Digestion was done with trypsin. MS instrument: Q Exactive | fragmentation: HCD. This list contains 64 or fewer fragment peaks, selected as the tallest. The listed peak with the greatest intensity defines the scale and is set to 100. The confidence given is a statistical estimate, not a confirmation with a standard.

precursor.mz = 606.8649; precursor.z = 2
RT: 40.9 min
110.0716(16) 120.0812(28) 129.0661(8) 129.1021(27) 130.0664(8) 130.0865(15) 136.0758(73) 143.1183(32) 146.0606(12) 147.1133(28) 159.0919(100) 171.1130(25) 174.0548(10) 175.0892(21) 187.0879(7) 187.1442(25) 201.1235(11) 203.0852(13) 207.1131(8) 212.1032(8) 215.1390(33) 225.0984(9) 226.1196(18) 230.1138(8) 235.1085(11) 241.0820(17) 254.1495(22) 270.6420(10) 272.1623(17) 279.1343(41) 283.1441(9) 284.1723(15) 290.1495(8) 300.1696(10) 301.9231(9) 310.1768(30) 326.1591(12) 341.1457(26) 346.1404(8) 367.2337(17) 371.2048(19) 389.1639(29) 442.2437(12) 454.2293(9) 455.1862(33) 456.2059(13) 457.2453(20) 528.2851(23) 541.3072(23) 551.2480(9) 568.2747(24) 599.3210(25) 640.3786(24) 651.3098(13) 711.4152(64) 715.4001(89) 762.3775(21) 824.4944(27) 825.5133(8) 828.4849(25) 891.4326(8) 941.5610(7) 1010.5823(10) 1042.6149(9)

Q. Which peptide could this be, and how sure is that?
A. AVTLLPQTELK
How sure: 0.99

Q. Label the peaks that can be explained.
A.
y1: 147.11
y6: 715.40
y7: 828.48
y8: 941.56
y9: 1042.61
b2: 171.11
b3: 272.16
b8: 824.49
y1-H2O: 129.10
y1-NH3: 130.09
b3-H2O: 254.15
b4-H2O: 367.23
a2: 143.12
Another precursor seems to contribute: NPQDITQEEYAAFYK, charge 3, m/z 606.29; its peaks: b2 212.10, y2 310.18, b4 455.19, y3 457.25, y4 528.29, b5 568.27, y5 599.32, y7 891.43